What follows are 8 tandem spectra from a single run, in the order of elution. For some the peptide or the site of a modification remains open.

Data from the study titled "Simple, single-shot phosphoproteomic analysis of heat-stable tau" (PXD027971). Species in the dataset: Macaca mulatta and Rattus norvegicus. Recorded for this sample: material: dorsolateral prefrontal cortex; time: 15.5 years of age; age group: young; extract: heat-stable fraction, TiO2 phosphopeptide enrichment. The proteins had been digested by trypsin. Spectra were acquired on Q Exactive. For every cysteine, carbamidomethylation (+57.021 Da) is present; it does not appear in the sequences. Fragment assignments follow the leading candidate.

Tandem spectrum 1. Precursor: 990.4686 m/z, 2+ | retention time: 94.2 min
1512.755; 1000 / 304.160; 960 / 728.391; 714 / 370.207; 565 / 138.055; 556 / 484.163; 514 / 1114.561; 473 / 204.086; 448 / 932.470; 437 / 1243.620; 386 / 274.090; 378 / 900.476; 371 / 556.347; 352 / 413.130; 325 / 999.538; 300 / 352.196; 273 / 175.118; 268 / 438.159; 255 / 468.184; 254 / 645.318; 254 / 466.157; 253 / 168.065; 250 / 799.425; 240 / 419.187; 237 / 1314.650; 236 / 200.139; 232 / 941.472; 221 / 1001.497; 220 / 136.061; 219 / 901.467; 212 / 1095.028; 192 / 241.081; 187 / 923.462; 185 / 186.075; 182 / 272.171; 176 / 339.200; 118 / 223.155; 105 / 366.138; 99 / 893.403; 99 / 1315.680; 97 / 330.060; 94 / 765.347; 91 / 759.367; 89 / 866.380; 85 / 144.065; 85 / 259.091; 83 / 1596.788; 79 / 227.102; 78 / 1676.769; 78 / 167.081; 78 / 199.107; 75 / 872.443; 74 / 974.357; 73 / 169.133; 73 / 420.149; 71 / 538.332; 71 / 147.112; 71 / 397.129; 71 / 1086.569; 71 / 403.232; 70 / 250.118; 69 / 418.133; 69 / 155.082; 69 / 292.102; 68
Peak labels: y14 at 1512.755, y2 at 304.160, y6 at 728.391, b4-H3PO4 at 370.207, y10 at 1114.561, y11 at 1243.620, y8 at 900.476, y9 at 999.538, y1 at 175.118, b4 at 468.184, y7 at 799.425, y3 at 419.187, y12 at 1314.650, b2 at 200.139, p-H3PO4²⁺ at 941.472, b16 at 1676.769, PT internal at 199.107
Proposed sequence: AKST[+79.9663]PTAEDVTAPLVDER, 55% or AKS[+79.9663]TPTAEDVTAPLVDER, 40%
The site of the modification is ambiguous.

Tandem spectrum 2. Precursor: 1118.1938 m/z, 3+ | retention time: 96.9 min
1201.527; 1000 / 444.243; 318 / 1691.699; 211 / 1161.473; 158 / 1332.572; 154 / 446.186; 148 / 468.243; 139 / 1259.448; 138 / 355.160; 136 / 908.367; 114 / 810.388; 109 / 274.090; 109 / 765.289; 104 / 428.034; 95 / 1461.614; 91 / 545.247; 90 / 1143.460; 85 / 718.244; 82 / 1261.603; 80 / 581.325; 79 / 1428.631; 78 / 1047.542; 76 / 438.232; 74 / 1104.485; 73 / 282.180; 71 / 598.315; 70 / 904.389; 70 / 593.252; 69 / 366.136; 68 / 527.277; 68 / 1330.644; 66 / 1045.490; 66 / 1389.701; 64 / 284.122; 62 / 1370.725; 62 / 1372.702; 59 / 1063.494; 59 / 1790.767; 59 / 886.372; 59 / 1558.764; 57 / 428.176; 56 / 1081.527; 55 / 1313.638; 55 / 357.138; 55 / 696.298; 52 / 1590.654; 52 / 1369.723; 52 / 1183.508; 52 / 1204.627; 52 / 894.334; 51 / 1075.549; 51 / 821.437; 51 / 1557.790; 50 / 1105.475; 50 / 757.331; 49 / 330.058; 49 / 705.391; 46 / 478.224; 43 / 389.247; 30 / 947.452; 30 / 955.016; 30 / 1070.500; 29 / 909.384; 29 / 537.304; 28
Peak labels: y4 at 444.243, y11-H3PO4 at 1161.473, b5 at 468.243, y11 at 1259.448, b4 at 355.160, y8 at 908.367, b8 at 810.388, b12 at 1261.603, b6 at 581.325, y14-H3PO4 at 1428.631, b21²⁺ at 1047.542, PAPTA internal at 438.232, PAL internal at 282.180, y6-H3PO4 at 598.315, y5-H3PO4 at 527.277, b13 at 1389.701, b3 at 284.122, y6 at 696.298, b15 at 1557.790, b9 at 947.452
Proposed sequence: ADPALLNN[+0.9840]HSNLKPAPTAPAVPS[+79.9663]SPDAT[+79.9663]PEAK, 50% or ADPALLN[+0.9840]NHSNLKPAPTAPAVPS[+79.9663]SPDAT[+79.9663]PEAK, 35% or ADPALLNNHSN[+0.9840]LKPAPTAPAVPS[+79.9663]SPDAT[+79.9663]PEAK, 5%
Protein: BM88 antigen (EGK_05829, A0A8J8Y4J7); Position in protein: 67-98; Taxon: Macaca mulatta

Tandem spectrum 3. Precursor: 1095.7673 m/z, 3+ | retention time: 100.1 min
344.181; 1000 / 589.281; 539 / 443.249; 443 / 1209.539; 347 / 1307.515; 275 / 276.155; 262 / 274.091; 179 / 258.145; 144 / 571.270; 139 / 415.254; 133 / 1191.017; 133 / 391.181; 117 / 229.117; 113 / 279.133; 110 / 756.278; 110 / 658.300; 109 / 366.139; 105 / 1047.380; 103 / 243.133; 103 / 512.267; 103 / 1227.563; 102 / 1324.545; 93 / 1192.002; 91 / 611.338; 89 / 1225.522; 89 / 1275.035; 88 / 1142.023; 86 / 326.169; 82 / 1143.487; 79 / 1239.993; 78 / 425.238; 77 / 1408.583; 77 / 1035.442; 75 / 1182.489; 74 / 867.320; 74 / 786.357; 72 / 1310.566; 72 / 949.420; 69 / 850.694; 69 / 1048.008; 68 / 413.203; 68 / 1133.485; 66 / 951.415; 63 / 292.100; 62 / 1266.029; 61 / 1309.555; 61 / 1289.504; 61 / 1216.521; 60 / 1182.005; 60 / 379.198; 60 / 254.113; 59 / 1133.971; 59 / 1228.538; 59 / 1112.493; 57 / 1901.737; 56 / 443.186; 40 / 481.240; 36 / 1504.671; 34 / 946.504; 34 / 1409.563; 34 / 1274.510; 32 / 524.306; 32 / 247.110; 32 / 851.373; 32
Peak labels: b3 at 344.181, y5 at 589.281, b4 at 443.249, y10-H3PO4 at 1209.539, y10 at 1307.515, y2 at 276.155, y2-H2O at 258.145, y5-H2O at 571.270, a4 at 415.254, y3 at 391.181, EV internal at 229.117, y6 at 756.278, y6-H3PO4 at 658.300, VVS[+79.9663] internal at 366.139, LE internal at 243.133, b6-H3PO4 at 611.338, b3-H2O at 326.169, y22-H3PO4²⁺ at 1239.993, b4-H2O at 425.238, y7-H3PO4 at 786.357, y8-H3PO4 at 949.420, y10-H2O at 1289.504, b22-H3PO4²⁺ at 1216.521, y9-H3PO4 at 1112.493, y17-NH3 at 1901.737, y13-H3PO4 at 1504.671, b5-H2O at 524.306
Proposed sequence: TLEVVS[+79.9663]PS[+79.9663]QS[+79.9663]VTGSAGHTPYYQS[+79.9663]PTDEK, 25% or TLEVVS[+79.9663]PSQS[+79.9663]VTGS[+79.9663]AGHTPYYQS[+79.9663]PTDEK, 20% or TLEVVS[+79.9663]PS[+79.9663]QSVT[+79.9663]GSAGHTPYYQS[+79.9663]PTDEK, 15% or TLEVVS[+79.9663]PSQS[+79.9663]VT[+79.9663]GSAGHTPYYQS[+79.9663]PTDEK, 15%
The site of the modification is ambiguous.

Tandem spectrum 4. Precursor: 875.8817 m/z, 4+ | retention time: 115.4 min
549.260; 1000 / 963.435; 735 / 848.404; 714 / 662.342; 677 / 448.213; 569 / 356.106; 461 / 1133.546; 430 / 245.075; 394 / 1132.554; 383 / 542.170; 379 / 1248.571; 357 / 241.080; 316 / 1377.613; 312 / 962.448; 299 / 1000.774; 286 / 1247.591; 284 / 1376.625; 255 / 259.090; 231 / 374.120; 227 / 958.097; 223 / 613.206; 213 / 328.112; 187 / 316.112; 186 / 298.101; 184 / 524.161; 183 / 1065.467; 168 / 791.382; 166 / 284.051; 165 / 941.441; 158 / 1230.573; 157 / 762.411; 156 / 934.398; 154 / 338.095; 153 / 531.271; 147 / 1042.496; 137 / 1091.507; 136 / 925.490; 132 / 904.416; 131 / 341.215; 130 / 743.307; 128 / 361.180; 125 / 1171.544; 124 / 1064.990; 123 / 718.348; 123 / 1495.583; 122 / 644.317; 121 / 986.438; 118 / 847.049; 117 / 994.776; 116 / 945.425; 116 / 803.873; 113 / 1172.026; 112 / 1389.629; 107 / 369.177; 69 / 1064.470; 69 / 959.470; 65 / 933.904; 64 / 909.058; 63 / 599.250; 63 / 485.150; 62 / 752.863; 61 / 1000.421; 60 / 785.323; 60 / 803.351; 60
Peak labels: y5 at 549.260, y8 at 848.404, y6 at 662.342, y4 at 448.213, b3-H2O at 356.106, b2 at 245.075, y11 at 1132.554, b5-H2O at 542.170, EE-H2O internal at 241.080, y9 at 962.448, y12 at 1247.591, y13 at 1376.625, EE internal at 259.090, b3 at 374.120, b6-H2O at 613.206, EEG internal at 316.112, EEG-H2O internal at 298.101, y7 at 791.382, y3 at 361.180, y9-NH3 at 945.425, y22²⁺ at 1172.026, b4-H2O at 485.150, y14²⁺ at 752.863
Proposed sequence: EDEEGAFGEHGSQGTYSNTKEN[+0.9840]GINGELTSADR, 45% or EDEEGAFGEHGSQGTYSNTKENGIN[+0.9840]GELTSADR, 45%
The site of the modification is ambiguous.

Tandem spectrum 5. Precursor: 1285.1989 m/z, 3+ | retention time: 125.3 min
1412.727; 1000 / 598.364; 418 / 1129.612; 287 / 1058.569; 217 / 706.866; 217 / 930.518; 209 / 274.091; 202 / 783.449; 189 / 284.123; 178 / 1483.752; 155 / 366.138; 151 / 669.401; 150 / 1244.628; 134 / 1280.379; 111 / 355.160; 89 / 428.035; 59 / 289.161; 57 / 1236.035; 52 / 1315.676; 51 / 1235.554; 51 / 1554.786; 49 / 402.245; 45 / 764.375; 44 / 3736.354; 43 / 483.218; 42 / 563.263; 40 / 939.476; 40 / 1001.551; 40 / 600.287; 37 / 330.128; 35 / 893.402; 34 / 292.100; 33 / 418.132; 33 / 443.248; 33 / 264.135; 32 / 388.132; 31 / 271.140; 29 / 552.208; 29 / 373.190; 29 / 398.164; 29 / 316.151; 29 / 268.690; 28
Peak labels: y14 at 1412.727, y5 at 598.364, y11 at 1129.612, y10 at 1058.569, y14²⁺ at 706.866, y8 at 930.518, y7 at 783.449, PAD internal at 284.123, y15 at 1483.752, y6 at 669.401, y12 at 1244.628, APAD internal at 355.160, y2 at 289.161, y13 at 1315.676, y16 at 1554.786, y3 at 402.245, PADAGA internal at 483.218, y9 at 1001.551, b6-H2O at 600.287, AEE internal at 330.128, EEE internal at 388.132, b3 at 271.140
Proposed sequence: GVNFAEEPMHS[+79.9663]DSEDGEEEEAAPADAGAFNAPVINR picked at isotope +1, 50% or GVNFAEEPMHSDS[+79.9663]EDGEEEEAAPADAGAFNAPVINR picked at isotope +1, 40%
The site of the modification is ambiguous.
Protein: Protein kinase cAMP-dependent type II regulatory subunit beta (PRKAR2B, F6Q503); Position in protein: 76-111; Taxon: Macaca mulatta

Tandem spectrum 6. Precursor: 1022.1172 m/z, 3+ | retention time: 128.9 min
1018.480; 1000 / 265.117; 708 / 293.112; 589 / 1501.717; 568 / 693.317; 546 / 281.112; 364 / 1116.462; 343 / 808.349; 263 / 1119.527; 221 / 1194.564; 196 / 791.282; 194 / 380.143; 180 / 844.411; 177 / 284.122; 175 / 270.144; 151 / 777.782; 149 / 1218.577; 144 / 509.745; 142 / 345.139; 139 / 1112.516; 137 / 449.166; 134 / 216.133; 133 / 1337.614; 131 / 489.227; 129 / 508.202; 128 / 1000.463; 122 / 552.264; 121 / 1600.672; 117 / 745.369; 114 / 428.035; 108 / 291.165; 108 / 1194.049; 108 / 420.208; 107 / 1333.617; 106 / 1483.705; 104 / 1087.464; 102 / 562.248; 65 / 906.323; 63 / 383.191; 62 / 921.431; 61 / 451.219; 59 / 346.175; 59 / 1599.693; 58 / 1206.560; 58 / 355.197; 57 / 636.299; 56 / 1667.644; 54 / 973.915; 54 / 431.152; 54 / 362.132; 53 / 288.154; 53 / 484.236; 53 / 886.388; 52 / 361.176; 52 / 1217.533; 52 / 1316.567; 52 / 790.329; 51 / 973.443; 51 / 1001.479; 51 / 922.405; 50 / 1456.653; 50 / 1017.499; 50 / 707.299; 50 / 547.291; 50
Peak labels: y10-H3PO4 at 1018.480, a2 at 265.117, b2 at 293.112, y15-H3PO4 at 1501.717, y7-H3PO4 at 693.317, y10 at 1116.462, y8-H3PO4 at 808.349, y11-H3PO4 at 1119.527, y7 at 791.282, b3 at 380.143, PAD internal at 284.122, SSL-H2O internal at 270.144, y12-H3PO4 at 1218.577, y10-H3PO4²⁺ at 509.745, SQE internal at 345.139, y21-H3PO4²⁺ at 1112.516, b4-H2O at 449.166, y2-H2O at 216.133, y25-H3PO4²⁺ at 1337.614, y5-H3PO4 at 489.227, YSQE internal at 508.202, y3 at 291.165, y22-H3PO4²⁺ at 1194.049, y4 at 420.208, y13-H3PO4 at 1333.617, b9 at 1087.464, b5-H2O at 562.248, y8 at 906.323, PADV internal at 383.191, y9-H3PO4 at 921.431, SSLY internal at 451.219, y15 at 1599.693, y6-H3PO4 at 636.299, b3-H2O at 362.132, SSL internal at 288.154, PADVT internal at 484.236, y12 at 1316.567, y13-H2O²⁺ at 707.299
Proposed sequence: YESSLYSQEYSKPADVTPLN[+0.9840]GFS[+79.9663]EGSK, 90%
Formula: C132H195N30O52P; Cleavages seen: 10 of 26; Order not shown by the fragments: Y1-E2, S4-E9, Y10-K12, P13-D15, V16-T17, P18-L19, G21-S23, G25-K27

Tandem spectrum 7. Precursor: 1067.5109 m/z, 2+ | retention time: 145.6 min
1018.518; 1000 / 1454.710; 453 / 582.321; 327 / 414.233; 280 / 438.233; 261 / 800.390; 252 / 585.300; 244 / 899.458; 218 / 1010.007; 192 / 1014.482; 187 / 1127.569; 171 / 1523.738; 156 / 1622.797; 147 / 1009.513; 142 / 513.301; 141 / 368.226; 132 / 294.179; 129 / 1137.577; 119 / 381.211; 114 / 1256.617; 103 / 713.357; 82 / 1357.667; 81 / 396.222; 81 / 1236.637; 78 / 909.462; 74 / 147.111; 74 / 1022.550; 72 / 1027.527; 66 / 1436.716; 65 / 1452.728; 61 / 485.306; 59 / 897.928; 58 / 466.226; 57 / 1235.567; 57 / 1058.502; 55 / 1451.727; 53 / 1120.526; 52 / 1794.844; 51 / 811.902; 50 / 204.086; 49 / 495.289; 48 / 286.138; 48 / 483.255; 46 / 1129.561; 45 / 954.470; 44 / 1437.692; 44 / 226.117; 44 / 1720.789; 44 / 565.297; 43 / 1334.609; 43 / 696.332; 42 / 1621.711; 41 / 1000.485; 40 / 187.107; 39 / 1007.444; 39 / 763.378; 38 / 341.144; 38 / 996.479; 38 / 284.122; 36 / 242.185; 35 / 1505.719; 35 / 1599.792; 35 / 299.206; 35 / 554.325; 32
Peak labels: p-H3PO4²⁺ at 1018.518, b6-H2O at 582.321, b4 at 414.233, y4 at 438.233, y7 at 800.390, y5 at 585.300, y8 at 899.458, y9 at 1014.482, y10 at 1127.569, y14-H3PO4 at 1523.738, y15-H3PO4 at 1622.797, b5 at 513.301, y2 at 294.179, b11-H3PO4 at 1137.577, y3 at 381.211, y11 at 1256.617, y6 at 713.357, b4-H2O at 396.222, b12-H3PO4 at 1236.637, b9-H3PO4 at 909.462, y1 at 147.111, b10-H3PO4 at 1022.550, y13-H3PO4 at 1436.716, b14-H3PO4 13C at 1452.728, a5 at 485.306, y17-H3PO4²⁺ at 897.928, b11 at 1235.567, p-H2O²⁺ at 1058.502, b14-H3PO4 at 1451.727, b10 at 1120.526, y17-H3PO4 at 1794.844, y15-H3PO4²⁺ at 811.902, b5-H2O at 495.289, LGD internal at 286.138, y18-H3PO4²⁺ at 954.470, y15 at 1720.789, b12 at 1334.609, y6-NH3 at 696.332, y14 at 1621.711, VS internal at 187.107, b9 at 1007.444, y9-H2O at 996.479, b2 at 242.185, b3 at 299.206
Proposed sequence: KLGDVSPT[+79.9663]Q[+0.9840]IDVSQFGSFK, 90%
Formula: C92H145N22O34P; Cleavages seen: 15 of 18; Order not shown by the fragments: K1-L2, S6-T8

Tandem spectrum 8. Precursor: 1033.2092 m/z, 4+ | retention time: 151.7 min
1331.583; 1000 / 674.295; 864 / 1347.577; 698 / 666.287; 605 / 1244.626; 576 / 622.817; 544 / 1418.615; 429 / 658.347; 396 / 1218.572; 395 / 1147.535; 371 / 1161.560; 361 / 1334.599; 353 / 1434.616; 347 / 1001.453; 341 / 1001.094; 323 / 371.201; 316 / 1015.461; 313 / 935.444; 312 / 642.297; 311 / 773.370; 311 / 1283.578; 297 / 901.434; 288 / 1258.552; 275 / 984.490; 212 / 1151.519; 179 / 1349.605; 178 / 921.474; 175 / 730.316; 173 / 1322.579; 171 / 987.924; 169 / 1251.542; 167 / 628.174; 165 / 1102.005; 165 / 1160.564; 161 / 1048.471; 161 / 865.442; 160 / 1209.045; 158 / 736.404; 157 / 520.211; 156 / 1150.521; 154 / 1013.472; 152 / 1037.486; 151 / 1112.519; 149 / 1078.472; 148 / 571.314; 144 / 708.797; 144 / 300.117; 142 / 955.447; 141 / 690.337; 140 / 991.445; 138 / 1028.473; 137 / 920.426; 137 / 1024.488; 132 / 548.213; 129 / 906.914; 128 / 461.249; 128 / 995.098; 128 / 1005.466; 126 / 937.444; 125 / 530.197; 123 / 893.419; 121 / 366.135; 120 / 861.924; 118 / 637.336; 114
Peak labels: y12²⁺ at 674.295, y12 at 1347.577, y6 at 658.347, y13 at 1434.616, y27³⁺ at 1001.453, y3 at 371.201, y7 at 773.370, y12-CH4SO at 1283.578, y8 at 901.434, b14-NH3²⁺ at 730.316, b13-NH3 at 1322.579, b5-NH3 at 628.174, y9 at 1048.471, b23²⁺ at 1209.045, b22-H2O²⁺ at 1150.521, y5 at 571.314, y13-H2O²⁺ at 708.797, PSD internal at 300.117, p-H2O⁴⁺ at 1028.473
Proposed sequence: QS[+79.9663]PDHPTVGAGVLHITENGPTEVDYSPSDM[+15.9949]QDSSLSHK picked at isotope +1, 65% or QSPDHPT[+79.9663]VGAGVLHITENGPTEVDYSPSDM[+15.9949]QDSSLSHK picked at isotope +1, 5% or QSPDHPT[+79.9663]VGAGVLHITEN[+0.9840]GPTEVDYSPSDM[+15.9949]QDSSLSHK, 5% or Q[+0.9840]SPDHPT[+79.9663]VGAGVLHITENGPTEVDYSPSDM[+15.9949]QDSSLSHK, 5%